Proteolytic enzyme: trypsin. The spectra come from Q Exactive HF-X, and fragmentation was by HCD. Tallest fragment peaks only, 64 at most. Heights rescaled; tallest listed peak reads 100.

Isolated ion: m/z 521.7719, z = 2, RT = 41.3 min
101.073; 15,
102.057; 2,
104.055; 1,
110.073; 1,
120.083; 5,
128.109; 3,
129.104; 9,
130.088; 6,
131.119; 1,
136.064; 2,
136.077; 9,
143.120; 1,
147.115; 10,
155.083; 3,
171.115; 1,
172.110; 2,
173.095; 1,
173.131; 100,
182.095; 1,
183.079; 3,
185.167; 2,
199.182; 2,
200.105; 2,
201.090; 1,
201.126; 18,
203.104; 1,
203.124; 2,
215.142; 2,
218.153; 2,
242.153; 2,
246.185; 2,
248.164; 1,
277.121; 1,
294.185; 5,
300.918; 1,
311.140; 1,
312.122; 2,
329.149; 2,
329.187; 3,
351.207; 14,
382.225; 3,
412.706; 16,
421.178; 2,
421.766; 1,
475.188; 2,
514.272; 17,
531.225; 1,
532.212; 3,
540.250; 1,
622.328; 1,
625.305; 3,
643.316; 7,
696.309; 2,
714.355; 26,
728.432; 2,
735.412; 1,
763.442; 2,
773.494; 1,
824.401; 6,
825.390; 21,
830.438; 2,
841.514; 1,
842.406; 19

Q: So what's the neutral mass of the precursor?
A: 1041.529 Da = 2 × (m/z − 1.00728).

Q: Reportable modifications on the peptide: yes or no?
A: No modification to report.

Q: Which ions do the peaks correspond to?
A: 147.115: y1; 294.185: y2; 351.207: y3; 514.272: y4; 643.316: y5; 714.355: y6; 201.126: b2; 329.187: b3; 129.104: y1-H2O; 130.088: y1-NH3; 625.305: y5-H2O; 824.401: y7-H2O; 825.390: y7-NH3; 412.706: y7-H2O 2+; 173.131: a2; 172.110: int. QA-CO; 173.095: int. AE-CO; 183.079: int. AE-H2O; 200.105: int. QA; 201.090: int. AE; 242.153: int. LQ; 311.140: int. QAE-H2O; 329.149: int. QAE; 421.178: int. AEYG; 101.073: immonium Q; 102.057: immonium E; 120.083: immonium F; 136.077: immonium Y

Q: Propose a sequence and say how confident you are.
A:
1. SLQAEYGFK (99%)

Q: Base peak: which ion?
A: The signal at m/z 173.131 corresponds to a2, namely the first 2 residues (SL), charge 1+, minus CO.

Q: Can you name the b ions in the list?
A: b2 and b3.

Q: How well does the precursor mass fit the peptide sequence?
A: A theoretical m/z of 521.7638 puts the error at +15.5 ppm.

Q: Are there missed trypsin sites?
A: No.